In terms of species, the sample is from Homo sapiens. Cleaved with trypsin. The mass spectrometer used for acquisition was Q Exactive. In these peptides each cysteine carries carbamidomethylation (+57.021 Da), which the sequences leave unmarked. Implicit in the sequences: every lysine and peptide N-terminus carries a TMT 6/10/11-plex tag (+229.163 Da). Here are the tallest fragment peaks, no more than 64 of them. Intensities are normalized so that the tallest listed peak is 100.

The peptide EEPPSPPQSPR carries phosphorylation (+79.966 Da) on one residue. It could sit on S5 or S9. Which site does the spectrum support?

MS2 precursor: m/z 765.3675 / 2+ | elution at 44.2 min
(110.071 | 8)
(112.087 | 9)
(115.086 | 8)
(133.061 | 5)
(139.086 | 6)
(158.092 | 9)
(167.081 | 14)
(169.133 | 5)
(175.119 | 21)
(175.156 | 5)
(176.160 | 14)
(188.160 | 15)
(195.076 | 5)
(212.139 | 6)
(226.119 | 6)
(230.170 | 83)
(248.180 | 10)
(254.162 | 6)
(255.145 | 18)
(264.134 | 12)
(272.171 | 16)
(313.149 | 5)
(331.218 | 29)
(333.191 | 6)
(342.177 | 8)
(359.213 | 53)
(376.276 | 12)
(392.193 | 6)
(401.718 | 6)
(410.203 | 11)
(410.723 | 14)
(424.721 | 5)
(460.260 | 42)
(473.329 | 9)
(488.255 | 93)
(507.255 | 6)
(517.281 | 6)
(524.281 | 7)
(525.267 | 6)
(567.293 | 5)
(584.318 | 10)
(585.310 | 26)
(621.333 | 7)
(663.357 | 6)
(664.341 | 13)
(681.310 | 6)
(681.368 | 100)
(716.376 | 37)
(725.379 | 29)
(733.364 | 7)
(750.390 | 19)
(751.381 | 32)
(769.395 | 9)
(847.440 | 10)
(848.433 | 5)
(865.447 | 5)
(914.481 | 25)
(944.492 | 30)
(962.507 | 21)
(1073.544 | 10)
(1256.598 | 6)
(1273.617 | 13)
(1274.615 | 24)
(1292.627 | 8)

Result: site S5, EEPPS[+79.9663]PPQSPR. The fragment evidence, y5 at 584.318 and y6 at 681.368, agrees with S5 but not with S9.

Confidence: 99%
Fragment ions: 681.368 = y6, 488.255 = b2, 230.170 = cleaved tag, 359.213 = b1, 460.260 = a2, 716.376 = prec-H3PO4++, 751.381 = b5-H3PO4, 944.492 = y9-H3PO4, 331.218 = a1, 585.310 = b3, 175.119 = y1, 750.390 = y7-H3PO4, 255.145 = y2-NH3, 272.171 = y2, 410.203 = internal PPQS, 584.318 = y5, 1073.544 = b8-H3PO4, 847.440 = y8-H3PO4, 158.092 = y1-NH3, 112.087 = imm. R-NH3, 342.177 = y3-NH3, 663.357 = y6-H2O, 507.255 = internal PPQSP, 254.162 = y2-H2O, 226.119 = internal PQ, 567.293 = b3-H2O, 848.433 = b6-H3PO4, 313.149 = internal PQS